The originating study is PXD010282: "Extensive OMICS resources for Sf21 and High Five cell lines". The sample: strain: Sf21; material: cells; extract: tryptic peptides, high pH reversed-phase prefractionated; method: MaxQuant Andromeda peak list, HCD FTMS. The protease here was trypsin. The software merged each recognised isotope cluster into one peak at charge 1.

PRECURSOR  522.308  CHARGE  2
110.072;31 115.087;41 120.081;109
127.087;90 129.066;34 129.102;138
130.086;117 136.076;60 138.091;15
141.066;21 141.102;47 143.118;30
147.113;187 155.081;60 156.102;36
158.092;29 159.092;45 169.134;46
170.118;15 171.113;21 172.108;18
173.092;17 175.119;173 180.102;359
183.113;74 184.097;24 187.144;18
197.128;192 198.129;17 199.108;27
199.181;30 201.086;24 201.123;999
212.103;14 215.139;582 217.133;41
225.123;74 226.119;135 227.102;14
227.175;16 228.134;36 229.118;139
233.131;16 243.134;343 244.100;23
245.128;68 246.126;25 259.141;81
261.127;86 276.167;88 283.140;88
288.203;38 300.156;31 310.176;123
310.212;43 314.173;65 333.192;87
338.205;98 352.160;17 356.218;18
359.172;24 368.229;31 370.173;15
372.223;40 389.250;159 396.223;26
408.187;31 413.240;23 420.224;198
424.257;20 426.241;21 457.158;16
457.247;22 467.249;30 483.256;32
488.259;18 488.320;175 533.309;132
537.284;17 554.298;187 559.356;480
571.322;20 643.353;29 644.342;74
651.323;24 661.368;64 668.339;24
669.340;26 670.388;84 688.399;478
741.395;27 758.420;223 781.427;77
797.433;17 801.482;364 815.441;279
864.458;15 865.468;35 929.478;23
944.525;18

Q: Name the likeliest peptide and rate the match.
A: ELLEAVITR (prob. 0.99)

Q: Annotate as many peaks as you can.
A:
ion	m/z
a2	215.139
y5	559.356
y6	688.399
y7	801.482
b2	243.134
y4	488.320
y1	175.119
y3	389.250
b3-H2O	338.205
y2	276.167
y6-H2O	670.388
y2-NH3	259.141
b2-H2O	225.123
int LEA	314.173
y3-NH3	372.223
int EAV	300.156
b4-H2O	467.249
y1-NH3	158.092
int LEAV	413.240
b3	356.218

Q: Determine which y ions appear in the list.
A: y1, y2, y3, y4, y5, y6 and y7.